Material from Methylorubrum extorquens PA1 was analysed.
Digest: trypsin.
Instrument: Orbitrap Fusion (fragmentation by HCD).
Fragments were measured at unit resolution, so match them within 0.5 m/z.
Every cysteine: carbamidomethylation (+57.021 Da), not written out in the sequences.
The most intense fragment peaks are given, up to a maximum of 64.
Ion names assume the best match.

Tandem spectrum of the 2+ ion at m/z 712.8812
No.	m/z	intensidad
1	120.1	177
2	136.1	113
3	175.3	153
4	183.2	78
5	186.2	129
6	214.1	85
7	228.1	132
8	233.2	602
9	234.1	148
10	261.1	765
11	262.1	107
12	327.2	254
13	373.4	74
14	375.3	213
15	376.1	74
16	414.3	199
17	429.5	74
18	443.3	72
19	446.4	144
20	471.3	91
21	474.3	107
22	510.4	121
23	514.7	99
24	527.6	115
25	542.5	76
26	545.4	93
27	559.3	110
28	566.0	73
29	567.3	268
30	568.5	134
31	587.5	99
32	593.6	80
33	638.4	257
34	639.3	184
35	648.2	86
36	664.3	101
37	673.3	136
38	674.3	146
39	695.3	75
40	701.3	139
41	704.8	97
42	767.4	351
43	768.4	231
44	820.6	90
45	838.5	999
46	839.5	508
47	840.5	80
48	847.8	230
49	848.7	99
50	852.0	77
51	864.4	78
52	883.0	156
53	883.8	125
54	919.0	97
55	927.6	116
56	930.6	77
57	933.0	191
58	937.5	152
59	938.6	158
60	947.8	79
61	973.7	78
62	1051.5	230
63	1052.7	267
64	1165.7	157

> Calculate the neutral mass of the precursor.
1423.748 Da = 2 × (m/z − 1.00728).

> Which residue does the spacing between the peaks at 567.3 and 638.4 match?
Observed difference: 71.1. Matching residue: alanine (A). Residue mass: 71.0.

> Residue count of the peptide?
Its length is 13 residues.

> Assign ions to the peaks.
mz,ion
175.3,y1 +R
510.4,y4 +SFT
567.3,y5 +G
638.4,y6 +A
767.4,y7 +E
838.5,y8 +A
937.5,y9 +V
1051.5,y10 +N
261.1,b2 +IF
587.5,b5 +LNV
471.3,b4-NH3
233.2,a2
559.3,a5
120.1,immonium F
568.5,y5 isotope
839.5,y8 isotope

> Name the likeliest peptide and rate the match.
IFLNVAEAGSFTR (99%)

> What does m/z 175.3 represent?
The peak at m/z 175.3 is assigned to y1, which represents the last residue (R), charge 1+.